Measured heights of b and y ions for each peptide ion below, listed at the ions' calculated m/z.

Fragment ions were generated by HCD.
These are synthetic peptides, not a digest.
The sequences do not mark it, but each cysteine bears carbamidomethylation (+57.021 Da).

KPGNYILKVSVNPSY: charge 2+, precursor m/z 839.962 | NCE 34
mz 182.081 intensity 7 y1
mz 226.155 intensity 12 b2
mz 269.113 intensity 37 y2
mz 283.176 intensity 2 b3
mz 366.166 intensity 100 y3
mz 397.219 intensity 4 b4
mz 457.777 intensity 2 b8(2+)
mz 480.209 intensity 12 y4
mz 507.311 intensity 7 b9(2+)
mz 550.827 intensity 9 b10(2+)
mz 560.283 intensity 9 b5
mz 600.361 intensity 4 b11(2+)
mz 657.382 intensity 6 b12(2+)
mz 673.367 intensity 21 b6
mz 705.909 intensity 4 b13(2+)
mz 749.425 intensity 3 b14(2+)
mz 786.451 intensity 38 b7
mz 893.473 intensity 4 y8
mz 914.546 intensity 14 b8
mz 1006.557 intensity 4 y9
mz 1013.614 intensity 12 b9
mz 1100.646 intensity 8 b10
mz 1119.641 intensity 1 y10
mz 1199.715 intensity 7 b11
mz 1282.704 intensity 1 y11
mz 1313.758 intensity 15 b12
mz 1453.769 intensity 2 y13
mz 1550.821 intensity 1 y14

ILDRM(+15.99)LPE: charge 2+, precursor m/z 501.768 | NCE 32
mz 148.060 intensity 1 y1
mz 227.175 intensity 17 b2
mz 245.113 intensity 100 y2
mz 323.173 intensity 5 b5(2+)
mz 342.202 intensity 4 b3
mz 358.197 intensity 2 y3
mz 379.715 intensity 2 b6(2+)
mz 498.303 intensity 5 b4
mz 645.339 intensity 27 b5
mz 661.334 intensity 11 y5
mz 758.423 intensity 46 b6
mz 776.361 intensity 62 y6
mz 889.445 intensity 32 y7

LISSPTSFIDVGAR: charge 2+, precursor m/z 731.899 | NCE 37
mz 175.119 intensity 17 y1
mz 227.175 intensity 45 b2
mz 246.156 intensity 2 y2
mz 303.178 intensity 16 y3
mz 314.207 intensity 9 b3
mz 401.239 intensity 1 b4
mz 402.246 intensity 100 y4
mz 517.273 intensity 23 y5
mz 531.783 intensity 9 y10(2+)
mz 630.357 intensity 20 y6
mz 777.425 intensity 19 y7
mz 864.457 intensity 34 y8
mz 965.505 intensity 26 y9
mz 1062.558 intensity 62 y10
mz 1149.590 intensity 14 y11
mz 1236.622 intensity 66 y12
mz 1349.706 intensity 2 y13

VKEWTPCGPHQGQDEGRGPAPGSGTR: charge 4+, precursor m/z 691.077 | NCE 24
mz 228.171 intensity 38 b2
mz 357.213 intensity 12 b3
mz 571.289 intensity 12 y12(2+)
mz 706.656 intensity 75 y21(3+)
mz 740.338 intensity 38 y22(3+)
mz 802.365 intensity 38 y23(3+)
mz 845.379 intensity 100 y24(3+)

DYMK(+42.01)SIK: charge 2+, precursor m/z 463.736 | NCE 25
mz 147.113 intensity 8 y1
mz 260.197 intensity 3 y2
mz 279.098 intensity 29 b2
mz 324.691 intensity 8 y5(2+)
mz 347.229 intensity 10 y3
mz 406.223 intensity 11 y6(2+)
mz 410.138 intensity 2 b3
mz 517.334 intensity 35 y4
mz 580.244 intensity 2 b4
mz 648.375 intensity 100 y5

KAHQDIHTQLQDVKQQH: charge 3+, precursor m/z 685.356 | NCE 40
mz 156.077 intensity 100 y1
mz 200.139 intensity 8 b2
mz 284.135 intensity 9 y2
mz 320.182 intensity 3 y5(2+)
mz 337.198 intensity 10 b3
mz 412.194 intensity 7 y3
mz 415.717 intensity 15 b7(2+)
mz 465.257 intensity 3 b4
mz 466.241 intensity 17 b8(2+)
mz 498.267 intensity 2 y8(2+)
mz 530.270 intensity 11 b9(2+)
mz 540.289 intensity 15 y4
mz 580.284 intensity 16 b5
mz 586.812 intensity 6 b10(2+)
mz 639.357 intensity 9 y5
mz 650.841 intensity 2 b11(2+)
mz 681.350 intensity 1 y11(2+)
mz 693.368 intensity 10 b6
mz 708.355 intensity 9 b12(2+)
mz 754.384 intensity 6 y6
mz 757.889 intensity 2 b13(2+)
mz 795.405 intensity 2 y13(2+)
mz 830.427 intensity 7 b7
mz 882.443 intensity 2 y7
mz 931.474 intensity 3 b8
mz 995.527 intensity 4 y8
mz 1059.533 intensity 1 b9
mz 1172.617 intensity 1 b10

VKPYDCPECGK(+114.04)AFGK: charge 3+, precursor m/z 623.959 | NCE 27
mz 147.113 intensity 4 y1
mz 204.134 intensity 5 y2
mz 228.171 intensity 13 b2
mz 351.203 intensity 5 y3
mz 422.240 intensity 4 y4
mz 441.219 intensity 2 y7(2+)
mz 554.266 intensity 7 y9(2+)
mz 603.314 intensity 2 b5
mz 634.282 intensity 4 y10(2+)
mz 664.378 intensity 1 y5
mz 691.795 intensity 2 y11(2+)
mz 721.399 intensity 7 y6
mz 773.327 intensity 2 y12(2+)
mz 821.853 intensity 100 y13(2+)
mz 881.430 intensity 9 y7
mz 1010.472 intensity 3 y8
mz 1107.525 intensity 8 y9
mz 1267.556 intensity 2 y10
mz 1382.583 intensity 3 y11

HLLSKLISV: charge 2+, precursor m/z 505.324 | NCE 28
mz 118.086 intensity 6 y1
mz 205.118 intensity 58 y2
mz 251.150 intensity 100 b2
mz 318.202 intensity 7 y3
mz 346.726 intensity 15 b6(2+)
mz 364.234 intensity 13 b3
mz 403.268 intensity 55 b7(2+)
mz 431.286 intensity 2 y4
mz 446.784 intensity 19 b8(2+)
mz 451.266 intensity 6 b4
mz 559.381 intensity 5 y5
mz 579.361 intensity 22 b5
mz 646.413 intensity 15 y6
mz 692.445 intensity 38 b6
mz 759.497 intensity 63 y7
mz 805.529 intensity 33 b7
mz 872.582 intensity 23 y8
mz 892.561 intensity 2 b8

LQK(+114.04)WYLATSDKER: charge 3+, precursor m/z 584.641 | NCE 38
mz 175.119 intensity 34 y1
mz 242.150 intensity 15 b2
mz 304.162 intensity 9 y2
mz 317.661 intensity 7 y5(2+)
mz 368.185 intensity 12 y6(2+)
mz 403.704 intensity 4 y7(2+)
mz 417.219 intensity 3 b5(2+)
mz 432.257 intensity 49 y3
mz 484.288 intensity 15 b3
mz 541.777 intensity 6 y9(2+)
mz 547.283 intensity 22 y4
mz 634.315 intensity 52 y5
mz 670.367 intensity 7 b4
mz 735.363 intensity 82 y6
mz 806.400 intensity 100 y7
mz 833.430 intensity 10 b5
mz 919.484 intensity 43 y8
mz 1082.548 intensity 34 y9
mz 1268.627 intensity 12 y10

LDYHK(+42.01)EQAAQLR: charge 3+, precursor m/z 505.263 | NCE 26
mz 175.119 intensity 7 y1
mz 208.634 intensity 1 y3(2+)
mz 229.118 intensity 19 b2
mz 244.153 intensity 4 y4(2+)
mz 279.672 intensity 3 y5(2+)
mz 288.203 intensity 11 y2
mz 343.701 intensity 2 y6(2+)
mz 350.177 intensity 3 b5(2+)
mz 392.182 intensity 1 b3
mz 414.698 intensity 15 b6(2+)
mz 416.262 intensity 37 y3
mz 478.727 intensity 38 b7(2+)
mz 487.299 intensity 82 y4
mz 493.275 intensity 4 y8(2+)
mz 514.246 intensity 16 b8(2+)
mz 529.241 intensity 3 b4
mz 549.764 intensity 3 b9(2+)
mz 558.336 intensity 71 y5
mz 561.804 intensity 25 y9(2+)
mz 643.336 intensity 62 y10(2+)
mz 686.394 intensity 21 y6
mz 699.346 intensity 6 b5
mz 700.849 intensity 100 y11(2+)
mz 815.437 intensity 8 y7
mz 828.389 intensity 17 b6
mz 956.447 intensity 7 b7
mz 985.543 intensity 9 y8
mz 1027.484 intensity 3 b8
mz 1098.521 intensity 1 b9

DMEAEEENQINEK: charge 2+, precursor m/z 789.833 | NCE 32
mz 147.113 intensity 15 y1
mz 247.075 intensity 100 b2
mz 276.155 intensity 16 y2
mz 376.117 intensity 74 b3
mz 390.198 intensity 81 y3
mz 447.154 intensity 21 b4
mz 503.282 intensity 37 y4
mz 576.197 intensity 9 b5
mz 631.341 intensity 13 y5
mz 705.240 intensity 6 b6
mz 745.384 intensity 36 y6
mz 834.282 intensity 2 b7
mz 874.427 intensity 34 y7
mz 948.325 intensity 2 b8
mz 1003.469 intensity 48 y8
mz 1076.384 intensity 4 b9
mz 1132.512 intensity 43 y9
mz 1203.549 intensity 44 y10
mz 1332.591 intensity 14 y11

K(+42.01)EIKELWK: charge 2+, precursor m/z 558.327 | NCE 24
mz 147.113 intensity 86 y1
mz 300.155 intensity 57 b2
mz 333.192 intensity 50 y2
mz 413.239 intensity 23 b3
mz 446.276 intensity 30 y3
mz 485.274 intensity 19 b7(2+)
mz 575.319 intensity 18 y4
mz 670.377 intensity 47 b5
mz 703.414 intensity 39 y5
mz 783.461 intensity 78 b6
mz 816.498 intensity 86 y6
mz 945.540 intensity 21 y7
mz 969.540 intensity 100 b7

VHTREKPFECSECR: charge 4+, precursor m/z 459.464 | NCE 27
mz 168.078 intensity 1 y2(2+)
mz 175.119 intensity 6 y1
mz 237.135 intensity 19 b2
mz 276.116 intensity 4 y4(2+)
mz 312.167 intensity 1 b5(2+)
mz 332.519 intensity 2 b8(3+)
mz 335.150 intensity 42 y2
mz 356.131 intensity 10 y5(2+)
mz 375.533 intensity 8 b9(3+)
mz 376.214 intensity 2 b6(2+)
mz 424.741 intensity 1 b7(2+)
mz 428.877 intensity 13 b10(3+)
mz 457.887 intensity 5 b11(3+)
mz 464.192 intensity 39 y3
mz 498.275 intensity 6 b8(2+)
mz 499.891 intensity 2 y11(3+)
mz 500.902 intensity 1 b12(3+)
mz 533.573 intensity 41 y12(3+)
mz 542.713 intensity 2 y8(2+)
mz 551.224 intensity 69 y4
mz 562.796 intensity 18 b9(2+)
mz 579.259 intensity 100 y13(3+)
mz 623.326 intensity 2 b5
mz 642.811 intensity 6 b10(2+)
mz 686.327 intensity 6 b11(2+)
mz 711.255 intensity 32 y5
mz 750.849 intensity 1 b12(2+)
mz 751.421 intensity 2 b6
mz 840.297 intensity 4 y6